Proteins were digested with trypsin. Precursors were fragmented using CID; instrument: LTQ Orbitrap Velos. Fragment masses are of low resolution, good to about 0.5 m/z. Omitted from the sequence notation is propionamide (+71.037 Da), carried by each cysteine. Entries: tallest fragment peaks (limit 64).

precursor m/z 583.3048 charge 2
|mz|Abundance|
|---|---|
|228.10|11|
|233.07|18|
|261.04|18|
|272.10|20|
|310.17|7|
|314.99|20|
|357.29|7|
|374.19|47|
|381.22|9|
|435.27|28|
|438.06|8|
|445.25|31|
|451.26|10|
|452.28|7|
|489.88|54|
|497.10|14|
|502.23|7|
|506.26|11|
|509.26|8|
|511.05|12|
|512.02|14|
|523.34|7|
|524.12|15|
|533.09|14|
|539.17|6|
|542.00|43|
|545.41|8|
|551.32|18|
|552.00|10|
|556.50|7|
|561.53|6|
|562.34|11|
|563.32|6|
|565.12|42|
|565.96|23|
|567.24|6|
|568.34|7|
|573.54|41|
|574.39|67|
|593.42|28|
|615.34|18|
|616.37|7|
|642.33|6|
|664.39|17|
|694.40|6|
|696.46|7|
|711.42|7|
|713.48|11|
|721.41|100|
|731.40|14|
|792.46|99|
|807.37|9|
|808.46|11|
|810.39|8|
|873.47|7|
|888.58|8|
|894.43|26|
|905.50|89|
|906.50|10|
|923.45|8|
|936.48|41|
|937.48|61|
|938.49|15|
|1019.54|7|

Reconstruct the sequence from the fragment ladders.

In neutral form, the 2+ precursor at m/z 583.3048 has a mass of 1164.595 Da.

Starting from water plus a proton (19.018), the y series reads from the C-terminus:
y2 272.10: +253.08 = perhaps P + R (order unknown)
y3 435.27: +163.17 = Y
y4 506.26: +70.99 = A
y5 593.42: +87.16 = S
y6 664.39: +70.97 = A
y7 721.41: +57.02 = G
y8 792.46: +71.05 = A
y9 905.50: +113.04 = L/I
Taking the last y ion from MH+ leaves 260.10 = perhaps E + M, or F + L/I, or L/I + M(+15.99), or P + Y (order unknown)

b ladder (N-terminus first), start = proton (1.007):
b2 261.04: +260.03 = perhaps E + M, or F + L/I, or L/I + M(+15.99), or P + Y (order unknown)
b3 374.19: +113.15 = L/I
b4 445.25: +71.06 = A
b5 502.23: +56.98 = G
b 731.40: +229.17 = perhaps D + N, or K/Q + T (order unknown)
b 894.43: +163.03 = Y
How far from the last b ion to MH+ minus water? 253.16 = perhaps P + R (order unknown)

Putting the steps together: [260.03]LAGASAY[253.08]. This is not a full sequence. L is written for L/I.

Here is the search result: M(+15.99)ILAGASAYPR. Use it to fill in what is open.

260.03 Da is M(+15.99)I, whose residues add up to 260.119.
253.08 Da is PR, whose residues add up to 253.154.
The peptide's calculated mass is 1164.596 Da.

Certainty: confident
Identified fragments:
- 272.10: y2
- 435.27: y3
- 506.26: y4
- 593.42: y5
- 664.39: y6
- 721.41: y7
- 792.46: y8
- 905.50: y9
- 261.04: b2
- 374.19: b3
- 445.25: b4
- 502.23: b5
- 731.40: b8
- 894.43: b9
- 642.33: b7-H2O
- 713.48: b8-H2O
- 233.07: a2
- 545.41: a6
- 574.39: precursor-H2O^2+
- 906.50: y9 iso1